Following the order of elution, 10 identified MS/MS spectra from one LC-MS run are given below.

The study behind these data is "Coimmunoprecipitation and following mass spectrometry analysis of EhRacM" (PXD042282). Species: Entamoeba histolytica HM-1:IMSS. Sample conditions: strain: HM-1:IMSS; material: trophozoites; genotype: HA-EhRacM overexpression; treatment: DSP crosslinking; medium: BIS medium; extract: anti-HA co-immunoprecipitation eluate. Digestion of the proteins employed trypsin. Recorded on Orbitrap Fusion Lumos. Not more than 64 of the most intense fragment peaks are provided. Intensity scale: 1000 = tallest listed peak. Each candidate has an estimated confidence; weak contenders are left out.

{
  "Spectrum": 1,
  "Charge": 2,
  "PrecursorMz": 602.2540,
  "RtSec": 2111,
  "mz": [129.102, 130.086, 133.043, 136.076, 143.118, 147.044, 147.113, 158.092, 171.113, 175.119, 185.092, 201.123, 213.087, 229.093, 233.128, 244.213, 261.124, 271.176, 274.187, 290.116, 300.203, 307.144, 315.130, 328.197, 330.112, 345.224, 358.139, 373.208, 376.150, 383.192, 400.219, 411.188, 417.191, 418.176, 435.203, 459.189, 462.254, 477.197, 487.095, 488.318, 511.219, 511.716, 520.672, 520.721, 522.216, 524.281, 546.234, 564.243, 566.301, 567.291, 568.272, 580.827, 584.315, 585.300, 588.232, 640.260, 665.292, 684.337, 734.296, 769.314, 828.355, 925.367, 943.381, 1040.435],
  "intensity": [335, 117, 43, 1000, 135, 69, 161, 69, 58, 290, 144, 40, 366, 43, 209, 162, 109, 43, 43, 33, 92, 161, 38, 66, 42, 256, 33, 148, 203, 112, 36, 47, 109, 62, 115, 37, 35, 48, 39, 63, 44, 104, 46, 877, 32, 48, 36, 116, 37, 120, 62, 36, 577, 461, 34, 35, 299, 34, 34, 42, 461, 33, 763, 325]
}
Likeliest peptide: YPDYTEQC(+57.02)K (prob. 99%)
Labelled peaks: 136.076 -> immonium Y | 520.721 -> y(8)++ | 943.381 -> y(7) | 828.355 -> y(6) | 213.087 -> internal-PD | 129.102 -> y(1)-H2O | 1040.435 -> y(8) | 665.292 -> y(5) | 233.128 -> a(2) | 376.150 -> b(3) | 147.113 -> y(1) | 307.144 -> y(2) | 185.092 -> internal-PD-CO | 130.086 -> y(1)-NH3 | 564.243 -> y(4) | 435.203 -> y(3) | 261.124 -> b(2) | 417.191 -> y(3)-H2O | 511.716 -> y(8)-H2O++ | 418.176 -> y(3)-NH3 | 477.197 -> internal-PDYT | 133.043 -> immonium C(cam) | 546.234 -> y(4)-H2O | 640.260 -> b(5) | 734.296 -> internal-PDYTEQ | 358.139 -> b(3)-H2O | 290.116 -> y(2)-NH3 | 925.367 -> y(7)-H2O | 522.216 -> internal-YTEQ

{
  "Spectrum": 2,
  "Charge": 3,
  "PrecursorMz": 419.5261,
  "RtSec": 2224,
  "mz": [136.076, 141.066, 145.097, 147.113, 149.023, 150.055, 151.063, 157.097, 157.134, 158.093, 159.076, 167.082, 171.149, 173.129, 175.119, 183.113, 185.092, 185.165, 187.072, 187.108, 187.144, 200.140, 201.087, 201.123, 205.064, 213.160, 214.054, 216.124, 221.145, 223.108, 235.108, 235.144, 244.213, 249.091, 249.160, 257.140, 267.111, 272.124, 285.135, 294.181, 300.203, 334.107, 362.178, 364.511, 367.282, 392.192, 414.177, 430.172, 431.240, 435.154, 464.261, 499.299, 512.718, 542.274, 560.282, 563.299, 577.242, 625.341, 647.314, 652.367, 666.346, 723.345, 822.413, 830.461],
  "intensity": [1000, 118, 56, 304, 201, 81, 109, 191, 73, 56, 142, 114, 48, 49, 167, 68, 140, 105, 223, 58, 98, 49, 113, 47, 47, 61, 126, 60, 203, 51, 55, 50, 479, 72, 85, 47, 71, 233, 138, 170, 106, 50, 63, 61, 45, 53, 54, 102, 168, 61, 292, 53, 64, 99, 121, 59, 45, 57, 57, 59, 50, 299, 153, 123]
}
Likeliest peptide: TM(+15.99)GEVYEHFK (prob. 99%)
Labelled peaks: 136.076 -> immonium Y | 147.113 -> y(1) | 723.345 -> y(5) | 294.181 -> y(2) | 431.240 -> y(3) | 822.413 -> y(6) | 185.092 -> b(2)-CH4SO | 560.282 -> y(4) | 430.172 -> internal-YEH | 542.274 -> y(4)-H2O | 249.091 -> b(2) | 362.178 -> y(5)++ | 435.154 -> b(4) | 216.124 -> y(3)++ | 414.177 -> internal-EHF | 334.107 -> internal-M(+15.99)GE | 577.242 -> internal-YEHF

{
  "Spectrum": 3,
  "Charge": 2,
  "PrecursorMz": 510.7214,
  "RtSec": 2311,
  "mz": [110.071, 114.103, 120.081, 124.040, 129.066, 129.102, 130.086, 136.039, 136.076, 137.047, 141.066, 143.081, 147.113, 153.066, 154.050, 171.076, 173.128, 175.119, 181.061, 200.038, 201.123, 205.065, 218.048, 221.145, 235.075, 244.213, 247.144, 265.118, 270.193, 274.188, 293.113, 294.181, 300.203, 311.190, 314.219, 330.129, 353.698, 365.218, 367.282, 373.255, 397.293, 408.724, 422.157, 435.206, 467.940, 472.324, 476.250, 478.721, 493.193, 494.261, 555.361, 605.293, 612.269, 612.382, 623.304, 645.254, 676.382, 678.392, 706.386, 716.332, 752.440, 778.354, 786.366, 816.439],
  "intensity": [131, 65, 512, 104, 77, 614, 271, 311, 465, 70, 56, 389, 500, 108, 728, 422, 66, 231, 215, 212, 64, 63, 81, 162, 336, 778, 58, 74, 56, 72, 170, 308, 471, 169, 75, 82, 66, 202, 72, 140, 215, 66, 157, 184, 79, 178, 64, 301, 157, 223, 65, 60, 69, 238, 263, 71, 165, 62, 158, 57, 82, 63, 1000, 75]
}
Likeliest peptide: SM(+15.99)YEEAFK (prob. 99%)
Labelled peaks: 786.366 -> y(6) | 129.102 -> y(1)-H2O | 120.081 -> immonium F | 147.113 -> y(1) | 136.076 -> immonium Y | 171.076 -> b(2)-CH4SO | 235.075 -> b(2) | 294.181 -> y(2) | 478.721 -> parent-CH4SO++ | 130.086 -> y(1)-NH3 | 623.304 -> y(5) | 494.261 -> y(4) | 365.218 -> y(3) | 493.193 -> internal-YEEA | 422.157 -> internal-YEE | 330.129 -> internal-EEA | 476.250 -> y(4)-H2O | 605.293 -> y(5)-H2O

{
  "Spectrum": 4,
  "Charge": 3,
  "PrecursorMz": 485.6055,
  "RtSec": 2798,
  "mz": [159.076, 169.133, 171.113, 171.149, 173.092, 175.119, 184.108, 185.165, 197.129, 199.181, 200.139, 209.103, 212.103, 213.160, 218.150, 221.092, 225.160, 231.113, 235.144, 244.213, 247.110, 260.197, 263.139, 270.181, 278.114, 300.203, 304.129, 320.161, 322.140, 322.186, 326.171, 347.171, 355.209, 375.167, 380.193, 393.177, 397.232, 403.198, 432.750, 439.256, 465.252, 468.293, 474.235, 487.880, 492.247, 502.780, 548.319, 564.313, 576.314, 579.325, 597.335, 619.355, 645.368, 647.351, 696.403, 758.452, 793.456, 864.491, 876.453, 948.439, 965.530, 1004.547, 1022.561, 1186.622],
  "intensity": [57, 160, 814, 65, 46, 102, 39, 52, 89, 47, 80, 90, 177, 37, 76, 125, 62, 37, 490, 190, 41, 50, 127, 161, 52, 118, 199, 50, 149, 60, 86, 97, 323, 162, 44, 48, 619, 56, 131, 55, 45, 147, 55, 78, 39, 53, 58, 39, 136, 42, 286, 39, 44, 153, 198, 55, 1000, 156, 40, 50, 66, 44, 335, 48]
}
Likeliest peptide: AVVYGTAPVEIHAK (prob. 99%)
Labelled peaks: 793.456 -> y(7) | 171.113 -> b(2) | 397.232 -> y(7)++ | 235.144 -> internal-VY-CO | 1022.561 -> y(10) | 355.209 -> y(3) | 597.335 -> y(5) | 304.129 -> internal-YGT-H2O | 696.403 -> y(6) | 270.181 -> b(3) | 169.133 -> internal-PV-CO | 864.491 -> y(8) | 647.351 -> internal-PVEIHA | 322.140 -> internal-YGT | 468.293 -> y(4) | 576.314 -> internal-PVEIH | 432.750 -> y(8)++ | 263.139 -> internal-VY | 221.092 -> internal-YG | 209.103 -> internal-HA | 197.129 -> internal-PV | 326.171 -> internal-PVE | 200.139 -> y(2)-H2O | 218.150 -> y(2) | 322.186 -> internal-IHA | 159.076 -> internal-GT | 439.256 -> internal-PVEI | 502.780 -> y(10)-H2O++ | 320.161 -> internal-VYG | 393.177 -> internal-YGTA | 173.092 -> internal-TA | 1004.547 -> y(10)-H2O | 380.193 -> internal-EIH | 579.325 -> y(5)-H2O

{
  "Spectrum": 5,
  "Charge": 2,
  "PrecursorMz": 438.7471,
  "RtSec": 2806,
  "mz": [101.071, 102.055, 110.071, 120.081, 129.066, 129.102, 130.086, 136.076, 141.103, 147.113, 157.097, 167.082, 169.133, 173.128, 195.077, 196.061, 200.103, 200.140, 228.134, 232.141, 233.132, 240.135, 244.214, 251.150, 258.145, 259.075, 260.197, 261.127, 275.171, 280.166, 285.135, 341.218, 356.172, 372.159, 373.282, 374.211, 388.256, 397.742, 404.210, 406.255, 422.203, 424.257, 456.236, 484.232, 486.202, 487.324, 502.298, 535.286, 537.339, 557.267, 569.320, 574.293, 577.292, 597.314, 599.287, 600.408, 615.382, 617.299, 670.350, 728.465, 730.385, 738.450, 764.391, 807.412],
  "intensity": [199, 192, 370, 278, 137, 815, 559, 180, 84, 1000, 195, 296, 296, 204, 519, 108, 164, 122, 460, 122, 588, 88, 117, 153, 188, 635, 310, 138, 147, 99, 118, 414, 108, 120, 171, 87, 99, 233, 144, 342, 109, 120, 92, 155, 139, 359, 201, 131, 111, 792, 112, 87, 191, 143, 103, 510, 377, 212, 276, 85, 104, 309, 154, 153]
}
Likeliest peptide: EM(+15.99)INLIK (prob. 98%)
Labelled peaks: 147.113 -> y(1) | 129.102 -> y(1)-H2O | 259.075 -> b(2)-H2O | 130.086 -> y(1)-NH3 | 600.408 -> y(5) | 341.218 -> internal-INL | 487.324 -> y(4) | 260.197 -> y(2) | 617.299 -> b(5) | 102.055 -> a(1) | 373.282 -> y(3) | 486.202 -> b(4)-H2O | 372.159 -> b(3)-H2O | 730.385 -> b(6) | 599.287 -> b(5)-H2O
Probably mixed in: M(+15.99)LLNLQK (2+, m/z 438.26): 261.127 -> b(2) | 275.171 -> y(2) | 374.211 -> b(3) | 388.256 -> y(3) | 502.298 -> y(4) | 615.382 -> y(5) | 728.465 -> y(6)

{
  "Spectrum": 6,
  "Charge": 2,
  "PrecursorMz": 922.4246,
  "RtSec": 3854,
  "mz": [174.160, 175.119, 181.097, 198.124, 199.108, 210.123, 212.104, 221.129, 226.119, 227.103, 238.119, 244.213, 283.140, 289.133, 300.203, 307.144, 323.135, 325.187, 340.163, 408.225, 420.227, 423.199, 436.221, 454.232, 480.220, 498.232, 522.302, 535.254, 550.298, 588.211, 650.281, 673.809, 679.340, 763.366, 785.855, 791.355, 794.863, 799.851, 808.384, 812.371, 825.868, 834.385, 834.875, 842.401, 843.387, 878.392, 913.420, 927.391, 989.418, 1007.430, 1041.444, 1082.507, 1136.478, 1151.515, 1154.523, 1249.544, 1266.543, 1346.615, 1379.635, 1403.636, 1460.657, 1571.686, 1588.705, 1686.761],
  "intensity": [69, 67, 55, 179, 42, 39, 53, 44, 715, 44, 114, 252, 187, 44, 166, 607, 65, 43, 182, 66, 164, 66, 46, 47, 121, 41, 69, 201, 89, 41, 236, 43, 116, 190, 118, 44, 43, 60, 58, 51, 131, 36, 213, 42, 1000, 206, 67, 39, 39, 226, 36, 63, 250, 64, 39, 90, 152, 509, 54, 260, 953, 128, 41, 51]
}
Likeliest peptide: GTPQGGPLEEDIDDIC(+57.02)K (prob. 99%)
Labelled peaks: 843.387 -> y(15)++ | 1460.657 -> y(13) | 226.119 -> internal-PQ | 307.144 -> y(2) | 1346.615 -> y(11) | 1403.636 -> y(12) | 1136.478 -> y(9) | 650.281 -> y(5) | 1007.430 -> y(8) | 834.875 -> y(15)-NH3++ | 878.392 -> y(7) | 535.254 -> y(4) | 763.366 -> y(6) | 283.140 -> internal-PQG | 340.163 -> internal-PQGG | 198.124 -> internal-PQ-CO | 420.227 -> y(3) | 1571.686 -> y(14)-NH3 | 480.220 -> b(6)-H2O | 785.855 -> y(14)-H2O++ | 238.119 -> b(3)-H2O | 550.298 -> internal-PQGGPL | 913.420 -> parent-H2O++ | 423.199 -> b(5)-H2O | 181.097 -> internal-TP-H2O | 212.104 -> internal-GGP | 289.133 -> y(2)-H2O | 325.187 -> internal-GGPL | 673.809 -> y(11)++ | 794.863 -> y(14)++ | 199.108 -> internal-TP | 498.232 -> b(6) | 1588.705 -> y(14) | 989.418 -> y(8)-H2O | 834.385 -> y(15)-H2O++

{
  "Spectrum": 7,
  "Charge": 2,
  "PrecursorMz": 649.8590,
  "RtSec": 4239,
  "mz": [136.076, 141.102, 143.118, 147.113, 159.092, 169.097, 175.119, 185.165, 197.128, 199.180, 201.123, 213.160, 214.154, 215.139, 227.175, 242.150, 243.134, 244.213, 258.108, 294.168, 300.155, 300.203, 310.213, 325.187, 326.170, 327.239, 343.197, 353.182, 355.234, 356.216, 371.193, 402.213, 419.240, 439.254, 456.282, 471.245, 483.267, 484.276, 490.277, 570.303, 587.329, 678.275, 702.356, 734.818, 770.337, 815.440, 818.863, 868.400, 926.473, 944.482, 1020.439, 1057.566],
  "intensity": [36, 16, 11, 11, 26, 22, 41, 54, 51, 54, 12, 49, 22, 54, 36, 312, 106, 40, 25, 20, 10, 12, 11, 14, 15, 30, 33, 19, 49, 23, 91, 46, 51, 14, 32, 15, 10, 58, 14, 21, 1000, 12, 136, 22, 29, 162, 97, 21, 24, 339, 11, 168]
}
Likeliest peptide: GAIIEIDPAPFR (prob. 99%)
Labelled peaks: 587.329 -> y(5) | 944.482 -> y(8) | 242.150 -> b(3) | 1057.566 -> y(9) | 815.440 -> y(7) | 702.356 -> y(6) | 243.134 -> internal-IE | 484.276 -> b(5) | 215.139 -> internal-IE-CO | 199.180 -> internal-II-CO | 419.240 -> y(3) | 355.234 -> b(4) | 402.213 -> y(3)-NH3 | 175.119 -> y(1) | 227.175 -> internal-II | 456.282 -> a(5) | 327.239 -> a(4) | 926.473 -> y(8)-H2O | 356.216 -> internal-IIE | 169.097 -> internal-PA | 214.154 -> a(3) | 570.303 -> y(5)-NH3 | 141.102 -> internal-PA-CO | 326.170 -> internal-IDP | 471.245 -> internal-IEID | 490.277 -> y(4)

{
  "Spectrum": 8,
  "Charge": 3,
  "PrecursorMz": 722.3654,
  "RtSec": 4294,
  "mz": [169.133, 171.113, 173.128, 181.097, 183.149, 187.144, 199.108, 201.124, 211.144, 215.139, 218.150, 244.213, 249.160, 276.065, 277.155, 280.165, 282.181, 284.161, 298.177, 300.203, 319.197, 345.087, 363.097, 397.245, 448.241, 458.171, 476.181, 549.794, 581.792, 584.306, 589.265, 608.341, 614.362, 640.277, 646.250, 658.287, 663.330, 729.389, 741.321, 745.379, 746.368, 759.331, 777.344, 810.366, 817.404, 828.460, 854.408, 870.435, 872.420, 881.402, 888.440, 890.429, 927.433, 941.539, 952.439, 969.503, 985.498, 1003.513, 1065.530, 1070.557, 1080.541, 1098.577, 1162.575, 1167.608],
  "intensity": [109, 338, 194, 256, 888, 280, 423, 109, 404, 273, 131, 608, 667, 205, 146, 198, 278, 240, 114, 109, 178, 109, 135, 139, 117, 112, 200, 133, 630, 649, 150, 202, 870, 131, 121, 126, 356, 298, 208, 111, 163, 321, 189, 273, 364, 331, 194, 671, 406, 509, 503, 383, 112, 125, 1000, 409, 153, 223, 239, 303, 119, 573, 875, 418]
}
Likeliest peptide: ITSIC(+57.02)DSLLPIAAM(+15.99)NTETAK (prob. 99%)
Labelled peaks: 952.439 -> y(9) | 1162.575 -> y(11) | 581.792 -> y(11)++ | 1098.577 -> y(11)-CH4SO | 881.402 -> y(8) | 888.440 -> y(9)-CH4SO | 872.420 -> b(8)-H2O | 890.429 -> b(8) | 817.404 -> y(8)-CH4SO | 663.330 -> y(6) | 759.331 -> b(7)-H2O | 729.389 -> y(14)-H2O++ | 187.144 -> a(2) | 282.181 -> internal-PIA | 215.139 -> b(2) | 810.366 -> y(7) | 284.161 -> b(3)-H2O | 1065.530 -> y(10) | 1003.513 -> b(9) | 476.181 -> internal-SIC(+57.02)D | 777.344 -> b(7) | 319.197 -> y(3) | 746.368 -> y(7)-CH4SO | 985.498 -> b(9)-H2O | 397.245 -> b(4)-H2O | 363.097 -> internal-C(+57.02)DS | 549.794 -> y(11)-CH4SO++ | 218.150 -> y(2) | 448.241 -> y(4) | 345.087 -> internal-C(+57.02)DS-H2O | 201.124 -> y(2)-NH3

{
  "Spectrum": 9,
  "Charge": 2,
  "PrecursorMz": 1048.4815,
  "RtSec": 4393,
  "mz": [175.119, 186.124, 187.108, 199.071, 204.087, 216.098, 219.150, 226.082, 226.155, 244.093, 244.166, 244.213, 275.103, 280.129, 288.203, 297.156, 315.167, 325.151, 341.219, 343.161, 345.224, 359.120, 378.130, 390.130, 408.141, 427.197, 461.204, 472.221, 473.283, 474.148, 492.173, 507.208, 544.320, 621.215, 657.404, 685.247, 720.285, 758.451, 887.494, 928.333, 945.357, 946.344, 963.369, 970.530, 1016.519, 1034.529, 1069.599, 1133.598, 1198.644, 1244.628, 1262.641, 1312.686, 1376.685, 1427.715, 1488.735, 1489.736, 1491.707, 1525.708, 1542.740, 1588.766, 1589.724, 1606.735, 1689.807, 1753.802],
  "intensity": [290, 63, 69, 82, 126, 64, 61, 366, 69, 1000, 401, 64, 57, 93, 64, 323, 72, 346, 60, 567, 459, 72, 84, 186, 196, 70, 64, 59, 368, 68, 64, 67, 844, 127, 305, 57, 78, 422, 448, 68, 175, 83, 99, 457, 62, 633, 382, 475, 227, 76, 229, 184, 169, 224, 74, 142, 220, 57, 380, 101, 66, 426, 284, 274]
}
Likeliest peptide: ENVFDDNEVM(+15.99)ETIAQGIR (prob. 99%)
Labelled peaks: 244.093 -> b(2) | 544.320 -> y(5) | 1034.529 -> y(9) | 343.161 -> b(3) | 1133.598 -> y(10) | 345.224 -> y(3) | 970.530 -> y(9)-CH4SO | 887.494 -> y(8) | 1606.735 -> y(14) | 758.451 -> y(7) | 1069.599 -> y(10)-CH4SO | 1542.740 -> y(14)-CH4SO | 473.283 -> y(4) | 226.082 -> b(2)-H2O | 325.151 -> b(3)-H2O | 657.404 -> y(6) | 175.119 -> y(1) | 1689.807 -> y(15)-CH4SO | 1753.802 -> y(15) | 1262.641 -> y(11) | 1198.644 -> y(11)-CH4SO | 1427.715 -> y(13)-CH4SO | 1491.707 -> y(13) | 1312.686 -> y(12)-CH4SO | 945.357 -> b(8)-H2O | 1376.685 -> y(12) | 963.369 -> b(8) | 378.130 -> internal-FDD | 946.344 -> b(8)-NH3 | 720.285 -> b(6) | 1244.628 -> y(11)-H2O | 315.167 -> a(3) | 359.120 -> internal-DNE | 474.148 -> internal-DDNE | 1589.724 -> y(14)-NH3 | 216.098 -> a(2) | 288.203 -> y(2) | 492.173 -> internal-FDDN | 1016.519 -> y(9)-H2O | 472.221 -> b(4)-H2O

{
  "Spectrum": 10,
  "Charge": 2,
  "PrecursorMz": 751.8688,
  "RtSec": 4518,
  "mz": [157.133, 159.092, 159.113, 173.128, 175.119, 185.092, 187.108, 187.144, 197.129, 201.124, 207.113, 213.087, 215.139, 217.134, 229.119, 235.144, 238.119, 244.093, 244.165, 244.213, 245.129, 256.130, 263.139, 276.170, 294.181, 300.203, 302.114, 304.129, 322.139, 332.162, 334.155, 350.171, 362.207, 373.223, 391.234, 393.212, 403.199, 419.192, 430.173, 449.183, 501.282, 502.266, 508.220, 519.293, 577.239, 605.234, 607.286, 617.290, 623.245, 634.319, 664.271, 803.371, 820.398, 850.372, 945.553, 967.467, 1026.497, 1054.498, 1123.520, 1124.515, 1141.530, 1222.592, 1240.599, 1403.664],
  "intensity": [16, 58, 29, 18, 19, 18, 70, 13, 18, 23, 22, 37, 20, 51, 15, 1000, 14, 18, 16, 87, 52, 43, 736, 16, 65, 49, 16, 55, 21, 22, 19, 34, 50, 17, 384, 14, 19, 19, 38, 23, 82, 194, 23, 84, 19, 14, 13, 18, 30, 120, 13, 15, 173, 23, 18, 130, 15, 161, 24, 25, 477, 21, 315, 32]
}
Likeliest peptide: VYVSSFWDQPFK (prob. 99%)
Labelled peaks: 235.144 -> a(2) | 263.139 -> b(2) | 1141.530 -> y(9) | 391.234 -> y(3) | 1240.599 -> y(10) | 502.266 -> y(4)-NH3 | 820.398 -> y(6) | 1054.498 -> y(8) | 967.467 -> y(7) | 634.319 -> y(5) | 519.293 -> y(4) | 501.282 -> y(4)-H2O | 187.108 -> internal-VS | 294.181 -> y(2) | 159.092 -> immonium W | 304.129 -> internal-SSF-H2O | 245.129 -> b(2)-H2O | 362.207 -> b(3) | 430.173 -> internal-WDQ | 350.171 -> internal-YVS | 1403.664 -> y(11) | 159.113 -> internal-VS-CO | 1124.515 -> y(9)-H2O isotope | 1123.520 -> y(9)-H2O | 449.183 -> internal-FWD | 508.220 -> internal-SSFW | 332.162 -> internal-YVS-H2O | 1222.592 -> y(10)-H2O | 322.139 -> internal-SSF | 334.155 -> internal-FW | 577.239 -> internal-FWDQ | 244.093 -> internal-DQ | 617.290 -> y(5)-NH3 | 373.223 -> y(3)-H2O | 302.114 -> internal-WD | 276.170 -> y(2)-H2O | 803.371 -> y(6)-NH3